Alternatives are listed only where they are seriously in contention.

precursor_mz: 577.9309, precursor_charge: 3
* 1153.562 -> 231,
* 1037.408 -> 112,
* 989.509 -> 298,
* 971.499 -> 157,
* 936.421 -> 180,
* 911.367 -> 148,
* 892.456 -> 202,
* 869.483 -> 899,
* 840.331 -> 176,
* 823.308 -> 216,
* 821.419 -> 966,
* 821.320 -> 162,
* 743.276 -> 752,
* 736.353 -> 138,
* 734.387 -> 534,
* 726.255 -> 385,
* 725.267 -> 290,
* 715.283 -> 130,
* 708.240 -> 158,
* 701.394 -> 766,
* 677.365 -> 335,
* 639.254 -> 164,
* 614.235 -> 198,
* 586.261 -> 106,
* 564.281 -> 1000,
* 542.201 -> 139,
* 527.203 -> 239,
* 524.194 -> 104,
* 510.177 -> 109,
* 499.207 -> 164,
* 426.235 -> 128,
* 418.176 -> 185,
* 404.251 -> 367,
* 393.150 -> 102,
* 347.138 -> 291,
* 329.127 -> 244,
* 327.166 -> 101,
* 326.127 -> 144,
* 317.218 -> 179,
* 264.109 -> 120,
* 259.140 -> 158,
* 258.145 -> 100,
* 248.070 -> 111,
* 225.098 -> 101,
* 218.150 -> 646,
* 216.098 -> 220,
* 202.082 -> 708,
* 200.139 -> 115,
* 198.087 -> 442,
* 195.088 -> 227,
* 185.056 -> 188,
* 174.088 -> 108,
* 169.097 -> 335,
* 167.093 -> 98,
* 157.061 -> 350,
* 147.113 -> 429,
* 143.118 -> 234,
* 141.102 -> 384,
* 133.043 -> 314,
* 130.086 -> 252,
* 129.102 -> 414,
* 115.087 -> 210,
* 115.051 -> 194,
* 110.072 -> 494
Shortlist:
1) SNMGHSEPASGLC(cam)SVAK (99%)
PTMs: carbamidomethylation on C13; Chemical formula: C69H114N22O26S2; Calculated mass: 1730.7716 Da; Precursor error: -0.4 ppm; Intensity explained: 75%; Backbone bonds with an ion: 13 of 16; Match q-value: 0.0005; Neutral mass: 1730.771 Da; Order taken from the database: S1-N2, M3-H5
Annotation: 147.113 (y1), 218.150 (y2), 317.218 (y3), 404.251 (y4), 564.281 (y5), 677.365 (y6), 734.387 (y7), 821.419 (y8), 892.456 (y9), 989.509 (y10), 202.082 (b2), 527.203 (b5), 614.235 (b6), 743.276 (b7), 840.331 (b8), 911.367 (b9), 129.102 (y1-H2O), 130.086 (y1-NH3), 200.139 (y2-H2O), 971.499 (y10-H2O), 185.056 (b2-NH3), 510.177 (b5-NH3), 725.267 (b7-H2O), 726.255 (b7-NH3), 823.308 (b8-NH3), 1037.408 (b11-H2O), 174.088 (a2), 499.207 (a5), 715.283 (a7), 141.102 (internal-PA-CO), 167.093 (internal-GH-CO), 169.097 (internal-PA), 195.088 (internal-GH), 198.087 (internal-ASG-H2O), 216.098 (internal-ASG), 225.098 (internal-HS), 248.070 (internal-C(cam)S), 258.145 (internal-SGL), 326.127 (internal-MGH), 329.127 (internal-C(cam)SV-H2O), 347.138 (internal-C(cam)SV), 418.176 (internal-SGLC(cam)), 426.235 (internal-PASGL), 110.072 (immonium H), 133.043 (immonium C(cam))

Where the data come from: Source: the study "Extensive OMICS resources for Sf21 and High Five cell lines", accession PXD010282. The study covers Spodoptera frugiperda and Trichoplusia ni. Sample details: strain: Sf21; material: cells; extract: tryptic peptides, high pH reversed-phase prefractionated; method: MaxQuant Andromeda peak list, HCD FTMS. The digest was prepared with trypsin. These are deconvoluted peaks, so an ion of higher charge, the precursor included, can appear at its 1+ m/z.